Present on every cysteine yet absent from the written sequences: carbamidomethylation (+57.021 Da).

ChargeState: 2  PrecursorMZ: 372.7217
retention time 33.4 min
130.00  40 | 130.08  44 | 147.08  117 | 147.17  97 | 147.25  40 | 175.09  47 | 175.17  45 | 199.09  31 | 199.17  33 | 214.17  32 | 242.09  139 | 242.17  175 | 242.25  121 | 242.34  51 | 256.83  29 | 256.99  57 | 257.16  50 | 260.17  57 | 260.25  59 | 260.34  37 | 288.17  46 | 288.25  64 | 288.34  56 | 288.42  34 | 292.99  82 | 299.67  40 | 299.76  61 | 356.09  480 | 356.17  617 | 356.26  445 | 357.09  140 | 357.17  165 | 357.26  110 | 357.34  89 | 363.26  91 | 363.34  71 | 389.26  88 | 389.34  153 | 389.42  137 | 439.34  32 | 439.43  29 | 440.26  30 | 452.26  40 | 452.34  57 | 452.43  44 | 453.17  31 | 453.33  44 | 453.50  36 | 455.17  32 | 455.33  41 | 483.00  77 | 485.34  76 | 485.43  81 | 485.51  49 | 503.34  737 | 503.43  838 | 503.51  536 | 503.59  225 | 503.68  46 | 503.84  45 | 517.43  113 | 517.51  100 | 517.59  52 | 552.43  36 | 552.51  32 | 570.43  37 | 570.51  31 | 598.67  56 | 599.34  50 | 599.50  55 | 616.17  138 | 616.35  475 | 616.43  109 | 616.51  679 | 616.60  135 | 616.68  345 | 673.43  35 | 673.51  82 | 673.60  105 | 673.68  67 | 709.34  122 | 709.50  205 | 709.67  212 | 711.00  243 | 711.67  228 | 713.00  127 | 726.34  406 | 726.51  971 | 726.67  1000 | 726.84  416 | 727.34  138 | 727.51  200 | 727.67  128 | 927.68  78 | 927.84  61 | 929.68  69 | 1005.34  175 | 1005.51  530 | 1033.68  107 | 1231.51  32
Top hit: AGINTLR (0.90)
Modifications: none
Monoisotopic mass: 743.4290 Da
Error: -0.2 ppm
Matched intensity: 19%
Backbone bonds with an ion: 6 of 6
Protein match: DNA-directed RNA polymerase subunit alpha (rpoA, Q6MSP9)
Residues: 273-279
Measured neutral mass: 743.429 Da
Order not shown by the fragments: none
Fragment ions: {"175.09": "y1", "288.25": "y2", "389.34": "y3", "503.43": "y4", "616.51": "y5", "673.60": "y6", "242.17": "b3", "356.17": "b4", "570.43": "b6", "485.43": "y4-H2O", "599.34": "y5-NH3", "439.34": "b5-H2O", "552.43": "b6-H2O", "214.17": "a3"}

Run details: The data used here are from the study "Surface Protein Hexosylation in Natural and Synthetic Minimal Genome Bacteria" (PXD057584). Species in the dataset: Mycoplasmoides genitalium G37 and Mycoplasma mycoides subsp. capri str. GM12. Stationary-phase cells grown in SP4 with maltose, PBS-washed, osmotically lysed, membranes pelleted at 36,000 x g; Rapigest, reduction/alkylation, trypsin/Lys-C digest, C18 cleanup; nanoLC C18 on Orbitrap Velos Pro, top-18 CID DDA. Recorded for this sample: strain: JCVI-Syn3A; material: membrane-enriched cell fraction; genotype: synthetic minimal genome; medium: SP4 medium with 3 mg/mL maltose; time: stationary phase; extract: trypsin/Lys-C digest, C18 cleanup. The protease here was trypsin. Data acquired on LTQ Orbitrap Velos Pro. Expect fragment mass errors of up to 0.5 m/z.